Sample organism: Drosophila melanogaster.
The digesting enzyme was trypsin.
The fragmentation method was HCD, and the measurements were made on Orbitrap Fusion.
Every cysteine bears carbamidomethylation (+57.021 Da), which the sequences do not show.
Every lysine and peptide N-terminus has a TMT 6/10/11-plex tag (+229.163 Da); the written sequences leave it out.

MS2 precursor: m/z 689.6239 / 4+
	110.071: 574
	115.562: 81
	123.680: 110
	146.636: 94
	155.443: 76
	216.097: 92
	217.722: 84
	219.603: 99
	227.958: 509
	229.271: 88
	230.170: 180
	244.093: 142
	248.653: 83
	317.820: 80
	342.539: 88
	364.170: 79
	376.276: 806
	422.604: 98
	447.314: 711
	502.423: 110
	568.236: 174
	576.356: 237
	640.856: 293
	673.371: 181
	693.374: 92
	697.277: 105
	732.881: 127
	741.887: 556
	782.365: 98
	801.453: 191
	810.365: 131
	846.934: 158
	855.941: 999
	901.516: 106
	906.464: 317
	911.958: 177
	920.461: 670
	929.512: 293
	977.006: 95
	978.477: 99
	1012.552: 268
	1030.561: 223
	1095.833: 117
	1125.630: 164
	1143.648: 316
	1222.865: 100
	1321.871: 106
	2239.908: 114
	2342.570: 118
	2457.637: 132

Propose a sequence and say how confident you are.
1. LESELQTLHSDLDELLNEAK [0.99]

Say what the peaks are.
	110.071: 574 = immonium H
	115.562: 81 = unknown
	123.680: 110 = unknown
	146.636: 94 = unknown
	155.443: 76 = unknown
	216.097: 92 = int(NE-CO)
	217.722: 84 = unknown
	219.603: 99 = unknown
	227.958: 509 = unknown
	229.271: 88 = unknown
	230.170: 180 = whole tag
	244.093: 142 = int(NE)
	248.653: 83 = unknown
	317.820: 80 = unknown
	342.539: 88 = unknown
	364.170: 79 = unknown
	376.276: 806 = y1
	422.604: 98 = unknown
	447.314: 711 = y2
	502.423: 110 = unknown
	568.236: 174 = unknown
	576.356: 237 = y3
	640.856: 293 = b9 2+
	673.371: 181 = y4-NH3
	693.374: 92 = unknown
	697.277: 105 = unknown
	732.881: 127 = b11-H2O 2+
	741.887: 556 = b11 2+
	782.365: 98 = unknown
	801.453: 191 = b5
	810.365: 131 = unknown
	846.934: 158 = b13-H2O 2+
	855.941: 999 = b13 2+
	901.516: 106 = a6
	906.464: 317 = unknown
	911.958: 177 = b14-NH3 2+
	920.461: 670 = b14 2+
	929.512: 293 = b6
	977.006: 95 = b15 2+
	978.477: 99 = unknown
	1012.552: 268 = b7-H2O
	1030.561: 223 = b7
	1095.833: 117 = unknown
	1125.630: 164 = b8-H2O
	1143.648: 316 = b8
	1222.865: 100 = unknown
	1321.871: 106 = unknown
	2239.908: 114 = unknown
	2342.570: 118 = unknown
	2457.637: 132 = unknown

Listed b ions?
b5, b6, b7, b8, b9, b11, b13, b14 and b15.

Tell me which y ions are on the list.
y1, y2 and y3.

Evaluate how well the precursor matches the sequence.
The m/z should be 689.6246 in theory, so the error is -1.0 ppm.